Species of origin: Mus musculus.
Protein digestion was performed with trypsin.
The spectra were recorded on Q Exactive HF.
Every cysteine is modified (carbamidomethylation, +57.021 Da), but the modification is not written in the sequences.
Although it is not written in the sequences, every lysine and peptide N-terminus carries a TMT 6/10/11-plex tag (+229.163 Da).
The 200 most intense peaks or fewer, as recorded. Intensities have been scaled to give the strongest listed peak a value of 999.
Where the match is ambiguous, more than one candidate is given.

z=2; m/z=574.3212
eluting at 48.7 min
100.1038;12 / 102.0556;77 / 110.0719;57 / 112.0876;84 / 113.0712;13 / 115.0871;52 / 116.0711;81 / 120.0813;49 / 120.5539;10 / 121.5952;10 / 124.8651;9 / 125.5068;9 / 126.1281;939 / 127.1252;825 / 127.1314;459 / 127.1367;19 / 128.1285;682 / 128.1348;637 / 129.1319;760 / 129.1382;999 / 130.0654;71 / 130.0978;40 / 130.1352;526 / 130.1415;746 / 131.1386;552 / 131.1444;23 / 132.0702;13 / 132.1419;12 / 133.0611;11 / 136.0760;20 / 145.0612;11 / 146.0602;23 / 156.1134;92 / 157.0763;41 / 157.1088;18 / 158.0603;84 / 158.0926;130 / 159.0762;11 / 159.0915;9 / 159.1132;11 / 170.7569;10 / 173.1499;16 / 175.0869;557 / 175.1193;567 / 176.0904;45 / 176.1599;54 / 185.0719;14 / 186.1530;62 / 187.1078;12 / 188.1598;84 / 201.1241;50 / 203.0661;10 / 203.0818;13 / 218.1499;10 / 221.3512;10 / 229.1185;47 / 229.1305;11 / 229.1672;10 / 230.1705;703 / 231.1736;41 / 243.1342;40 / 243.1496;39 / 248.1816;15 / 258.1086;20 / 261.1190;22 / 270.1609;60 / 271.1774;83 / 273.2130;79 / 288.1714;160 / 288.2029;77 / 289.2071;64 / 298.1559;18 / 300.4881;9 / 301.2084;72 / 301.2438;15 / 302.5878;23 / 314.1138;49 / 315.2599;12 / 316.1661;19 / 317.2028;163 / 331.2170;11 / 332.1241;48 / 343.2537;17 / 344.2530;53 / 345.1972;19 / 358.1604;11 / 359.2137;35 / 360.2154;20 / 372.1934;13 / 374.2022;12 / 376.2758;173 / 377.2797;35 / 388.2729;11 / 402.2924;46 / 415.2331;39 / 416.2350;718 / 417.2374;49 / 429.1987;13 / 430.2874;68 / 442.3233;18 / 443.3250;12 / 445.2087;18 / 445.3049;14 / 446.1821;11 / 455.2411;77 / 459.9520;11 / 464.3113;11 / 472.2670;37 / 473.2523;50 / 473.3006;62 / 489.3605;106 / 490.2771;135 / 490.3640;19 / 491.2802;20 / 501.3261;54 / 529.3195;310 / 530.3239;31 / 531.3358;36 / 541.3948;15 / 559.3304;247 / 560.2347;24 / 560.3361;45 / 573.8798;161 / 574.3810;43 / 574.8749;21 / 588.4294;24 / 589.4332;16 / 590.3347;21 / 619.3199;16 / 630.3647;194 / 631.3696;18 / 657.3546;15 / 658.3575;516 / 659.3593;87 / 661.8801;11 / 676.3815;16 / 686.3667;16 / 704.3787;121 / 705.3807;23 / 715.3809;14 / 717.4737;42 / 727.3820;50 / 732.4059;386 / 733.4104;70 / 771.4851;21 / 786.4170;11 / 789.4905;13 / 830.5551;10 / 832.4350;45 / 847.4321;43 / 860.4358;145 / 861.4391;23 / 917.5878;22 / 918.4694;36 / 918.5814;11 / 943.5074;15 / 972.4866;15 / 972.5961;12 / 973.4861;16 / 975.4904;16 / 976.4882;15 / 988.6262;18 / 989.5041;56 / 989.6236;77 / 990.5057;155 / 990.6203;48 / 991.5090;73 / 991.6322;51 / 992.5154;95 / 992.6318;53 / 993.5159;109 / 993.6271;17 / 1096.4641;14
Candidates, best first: {"ADLEW[+15.9949]LR": "90%"}
Chemical formula: C49[13C]4H83N12[15N]O15; Theoretical neutral mass: 1146.6236 Da; Error: +3.7 ppm; Matched intensity: 69%; From protein: Nebulin (Neb, A0A571BF58); Protein's organism: Mus musculus; Measured neutral mass: 1146.628 Da; Residues the ladder does not order: none
Annotated peaks: 175.12: y1, 288.20: y2, 490.28: y3, 619.32: y4, 732.41: y5, 847.43: y6, 301.21: b1, 416.24: b2, 529.32: b3, 658.36: b4, 860.44: b5, 157.11: y1-H2O, 158.09: y1-NH3, 271.18: y2-NH3, 472.27: y3-H2O, 473.25: y3-NH3, 715.38: y5-NH3, 273.21: a1, 501.33: a3, 630.36: a4, 358.16: internal DLE, 445.21: internal LEW[+15.9949], 560.23: internal DLEW[+15.9949], 102.06: immonium E, 112.09: immonium R-NH3, 159.09: immonium W, 230.17: whole tag, 126.13: reporter ion, 127.13: reporter ion, 127.13: reporter ion, 127.14: reporter ion, 128.13: reporter ion, 128.13: reporter ion, 129.13: reporter ion, 129.14: reporter ion, 130.14: reporter ion, 130.14: reporter ion, 131.14: reporter ion, 131.14: reporter ion, 132.14: reporter ion isotope, 231.17: whole tag isotope, 417.24: b2 isotope, 491.28: y3 isotope, 530.32: b3 isotope, 631.37: a4 isotope, 659.36: b4 isotope, 733.41: y5 isotope, 861.44: b5 isotope